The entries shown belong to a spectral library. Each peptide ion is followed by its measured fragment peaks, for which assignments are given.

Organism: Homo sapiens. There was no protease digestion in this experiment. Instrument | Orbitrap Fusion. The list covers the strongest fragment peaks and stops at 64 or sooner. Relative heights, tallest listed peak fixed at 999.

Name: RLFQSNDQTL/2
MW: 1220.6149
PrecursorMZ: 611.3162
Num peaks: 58
86.095 25 imm. L/I
101.071 16 imm. Q
120.081 15 imm. F
132.102 38 y1
173.480 19
202.083 10 internal SN
213.087 11
215.139 12 y2-18
225.171 28
233.150 111 y2
239.095 17
242.198 12 a2
253.166 14 b2-17
270.193 31 b2
285.010 15
317.110 15 internal SND
328.115 11
355.071 41
389.267 23 a3
417.262 74 b3
431.215 28 b7^2
434.288 18
517.325 23 a4
528.251 16
536.763 34 b9-18^2
545.321 151 b4
593.305 21
599.117 14
603.304 18
604.358 19 a5
614.344 15 b5-18
632.353 48 b5
649.379 12
677.310 12 y6
685.388 10
701.375 14
711.135 57
718.401 19 a6
729.367 16 b6-17
746.395 120 b6
772.411 20
789.437 55
843.414 22 b7-18
844.398 49 b7-17
861.422 318 b7
878.452 20
961.485 21 a8
972.455 16 b8-17
989.482 352 b8
1045.513 42
1062.536 16 a9
1072.518 40 b9-18
1073.515 128
1090.526 501 b9
1168.566 17
1186.594 100
1203.615 521
1221.624 999 p
Confidence in the match: very high